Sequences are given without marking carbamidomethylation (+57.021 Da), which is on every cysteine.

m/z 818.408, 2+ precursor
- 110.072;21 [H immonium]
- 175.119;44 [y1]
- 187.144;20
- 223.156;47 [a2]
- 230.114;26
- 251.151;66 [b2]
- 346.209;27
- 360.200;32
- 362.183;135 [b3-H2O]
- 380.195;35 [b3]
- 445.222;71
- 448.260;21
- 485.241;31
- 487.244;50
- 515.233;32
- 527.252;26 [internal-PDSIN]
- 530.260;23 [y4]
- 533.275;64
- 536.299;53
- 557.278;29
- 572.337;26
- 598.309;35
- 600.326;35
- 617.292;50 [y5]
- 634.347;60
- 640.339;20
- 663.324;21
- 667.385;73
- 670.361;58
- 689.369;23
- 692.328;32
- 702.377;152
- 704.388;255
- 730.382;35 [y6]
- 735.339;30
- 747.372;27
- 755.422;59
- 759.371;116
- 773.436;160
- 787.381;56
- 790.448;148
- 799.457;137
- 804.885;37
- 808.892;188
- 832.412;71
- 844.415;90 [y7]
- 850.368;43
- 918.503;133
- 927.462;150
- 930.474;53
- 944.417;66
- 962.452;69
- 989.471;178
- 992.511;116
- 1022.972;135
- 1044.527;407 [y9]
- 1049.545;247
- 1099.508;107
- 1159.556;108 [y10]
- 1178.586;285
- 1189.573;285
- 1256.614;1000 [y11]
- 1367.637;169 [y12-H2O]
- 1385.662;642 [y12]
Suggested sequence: HLEPDSINISPEER (99%)
Formula: C69H110N20O26 | Monoisotopic mass: 1634.7900 Da | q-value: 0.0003 | Protein: Myosin-B/C (O00936) | Residues: 823-836 | Observed mass: 1634.801 Da | Stretches of unproven order: H1-L2, S6-I7, P11-E13

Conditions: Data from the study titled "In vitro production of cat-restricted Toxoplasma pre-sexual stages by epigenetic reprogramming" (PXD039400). The study's record names Homo sapiens and Toxoplasma gondii RH. The proteins underwent trypsin digestion. Instrument | Q Exactive HF.